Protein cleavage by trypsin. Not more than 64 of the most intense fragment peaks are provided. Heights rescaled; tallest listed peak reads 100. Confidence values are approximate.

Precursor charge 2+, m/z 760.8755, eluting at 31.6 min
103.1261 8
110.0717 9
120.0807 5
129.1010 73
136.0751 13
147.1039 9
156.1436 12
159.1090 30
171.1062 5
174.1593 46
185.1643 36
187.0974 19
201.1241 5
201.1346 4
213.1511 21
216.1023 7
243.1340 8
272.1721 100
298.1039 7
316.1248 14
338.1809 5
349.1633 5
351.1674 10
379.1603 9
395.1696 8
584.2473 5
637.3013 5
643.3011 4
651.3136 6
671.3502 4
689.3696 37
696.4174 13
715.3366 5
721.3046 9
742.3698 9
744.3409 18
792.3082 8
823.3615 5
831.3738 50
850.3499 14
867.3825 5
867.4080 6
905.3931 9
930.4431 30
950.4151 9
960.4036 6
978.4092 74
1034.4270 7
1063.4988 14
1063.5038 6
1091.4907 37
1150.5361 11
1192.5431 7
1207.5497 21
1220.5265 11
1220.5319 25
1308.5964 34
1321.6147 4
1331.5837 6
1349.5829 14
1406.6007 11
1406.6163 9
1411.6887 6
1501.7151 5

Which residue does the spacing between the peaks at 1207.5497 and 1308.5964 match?
A difference of 101.0467 is observed; it matches threonine (T), residue mass 101.0477.

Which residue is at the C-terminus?
Arginine (R).

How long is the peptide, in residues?
Number of residues: 14.

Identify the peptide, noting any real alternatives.
  LVTGGYVSGWNDPR	0.99

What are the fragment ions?
  136.0751 imm(Y)
  185.1643 a2
  272.1721 y2
  379.1603 int(TGGY)
  744.3409 y6
  831.3738 y7
  930.4431 y8
  1150.5361 y10
  1207.5497 y11
  1308.5964 y12

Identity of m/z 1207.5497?
You are looking at y11 at m/z 1207.5497, which corresponds to the last 11 residues (GGYVSGWNDPR), charge 1+.